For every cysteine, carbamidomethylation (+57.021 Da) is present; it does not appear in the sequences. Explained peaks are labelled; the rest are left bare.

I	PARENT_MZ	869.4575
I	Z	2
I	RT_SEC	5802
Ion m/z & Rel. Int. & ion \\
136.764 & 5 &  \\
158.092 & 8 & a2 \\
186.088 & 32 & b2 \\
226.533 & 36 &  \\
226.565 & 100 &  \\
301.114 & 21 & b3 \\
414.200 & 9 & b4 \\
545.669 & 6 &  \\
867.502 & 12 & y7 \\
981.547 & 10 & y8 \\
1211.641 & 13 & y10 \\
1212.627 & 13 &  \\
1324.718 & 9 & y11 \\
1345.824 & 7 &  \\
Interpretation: NADLLTENPFTLYVK (good, 90%)
Modifications: none
Molecular formula: C80H124N18O25
Error: +1.1 ppm
Intensity explained: 41%
From protein: Uncharacterized protein (Ferpe_1924, H9UEN0)
Precursor neutral mass: 1736.900 Da
Peptide ends: one end was not made by the enzyme
Residues whose order the peaks leave open: N1-A2, T6-E7, P9-K15

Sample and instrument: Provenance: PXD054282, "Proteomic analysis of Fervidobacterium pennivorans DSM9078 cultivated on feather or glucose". The sample material stems from Fervidobacterium pennivorans DSM 9078. The sample: strain: DSM 9078; genome: CP003260. Proteins were proteolysed with trypsin. Spectra from Orbitrap Exploris 480.